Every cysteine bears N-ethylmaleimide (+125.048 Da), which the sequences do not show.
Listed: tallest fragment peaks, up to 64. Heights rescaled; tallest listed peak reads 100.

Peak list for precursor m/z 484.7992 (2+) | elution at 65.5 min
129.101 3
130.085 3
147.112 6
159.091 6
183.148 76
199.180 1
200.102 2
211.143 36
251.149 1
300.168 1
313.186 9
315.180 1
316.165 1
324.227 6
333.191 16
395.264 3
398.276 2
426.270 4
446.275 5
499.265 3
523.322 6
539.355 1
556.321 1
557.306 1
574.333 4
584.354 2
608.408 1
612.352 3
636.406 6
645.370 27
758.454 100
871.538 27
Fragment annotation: 147.11 [y1 +K] | 333.19 [y2 +W] | 446.28 [y3 +I] | 574.33 [y4 +Q] | 645.37 [y5 +A] | 758.45 [y6 +I] | 871.54 [y7 +I] | 211.14 [b2 +PI] | 324.23 [b3 +I] | 395.26 [b4 +A] | 523.32 [b5 +Q] | 636.41 [b6 +I] | 129.10 [y1-18] | 130.09 [y1-17] | 315.18 [y2-18] | 316.17 [y2-17] | 556.32 [y4-18] | 557.31 [y4-17] | 183.15 [a2] | 608.41 [a6] | 200.10 [int AQ] | 300.17 [int IW] | 313.19 [int IAQ] | 426.27 [int IIAQ] | 499.27 [int AQIW] | 159.09 [Imm-W]
Top candidate: PIIAQIWK [99%]
PTMs: none
Theoretical neutral mass: 967.5855 Da
Error: -1.7 ppm
Cleavages seen: 7 of 7
Order not fixed by the main ion series: none

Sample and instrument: Species listed for the study: Yarrowia lipolytica and Rhodotorula toruloides. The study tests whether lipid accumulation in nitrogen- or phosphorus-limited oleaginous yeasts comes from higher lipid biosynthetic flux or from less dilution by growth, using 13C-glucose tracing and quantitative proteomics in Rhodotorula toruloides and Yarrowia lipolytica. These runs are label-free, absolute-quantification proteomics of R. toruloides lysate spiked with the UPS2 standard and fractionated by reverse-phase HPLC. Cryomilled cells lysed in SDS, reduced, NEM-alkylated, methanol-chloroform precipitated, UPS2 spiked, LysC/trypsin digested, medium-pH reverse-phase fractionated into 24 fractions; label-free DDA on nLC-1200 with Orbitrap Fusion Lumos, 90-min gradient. Experimental condition: strain: IFO0880; material: cells; method: label-free data-dependent acquisition, Orbitrap Fusion Lumos. Peptides were generated by digestion with trypsin. The method of fragmentation was HCD.